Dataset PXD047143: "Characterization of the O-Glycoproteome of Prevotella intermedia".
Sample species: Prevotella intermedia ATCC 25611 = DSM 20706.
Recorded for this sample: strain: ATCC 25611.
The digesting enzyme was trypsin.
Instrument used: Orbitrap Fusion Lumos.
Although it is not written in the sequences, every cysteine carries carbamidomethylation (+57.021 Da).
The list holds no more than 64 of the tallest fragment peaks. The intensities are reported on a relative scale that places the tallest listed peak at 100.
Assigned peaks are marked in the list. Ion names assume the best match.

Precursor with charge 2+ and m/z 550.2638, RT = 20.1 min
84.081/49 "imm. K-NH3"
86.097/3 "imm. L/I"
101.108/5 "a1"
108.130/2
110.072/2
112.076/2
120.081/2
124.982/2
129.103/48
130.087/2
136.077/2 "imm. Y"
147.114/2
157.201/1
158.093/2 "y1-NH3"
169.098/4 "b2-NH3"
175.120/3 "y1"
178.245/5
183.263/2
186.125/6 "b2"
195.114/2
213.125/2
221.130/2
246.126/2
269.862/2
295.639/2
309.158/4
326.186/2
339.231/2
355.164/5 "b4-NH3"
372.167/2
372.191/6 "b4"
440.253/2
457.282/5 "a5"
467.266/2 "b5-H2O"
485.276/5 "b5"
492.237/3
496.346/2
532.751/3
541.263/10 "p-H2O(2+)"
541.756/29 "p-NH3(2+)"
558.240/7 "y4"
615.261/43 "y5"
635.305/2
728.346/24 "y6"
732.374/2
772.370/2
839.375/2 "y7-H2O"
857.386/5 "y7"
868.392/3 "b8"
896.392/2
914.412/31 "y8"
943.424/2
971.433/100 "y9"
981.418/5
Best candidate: KGGELGYM(+31.99)GR
How sure: 90%
Elemental formula: C45H74N14O16S
Matched intensity: 76%
Backbone bonds with an ion: 8 of 9
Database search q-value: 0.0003
Observed mass: 1098.513 Da
Residues whose order the peaks leave open: Y7-M8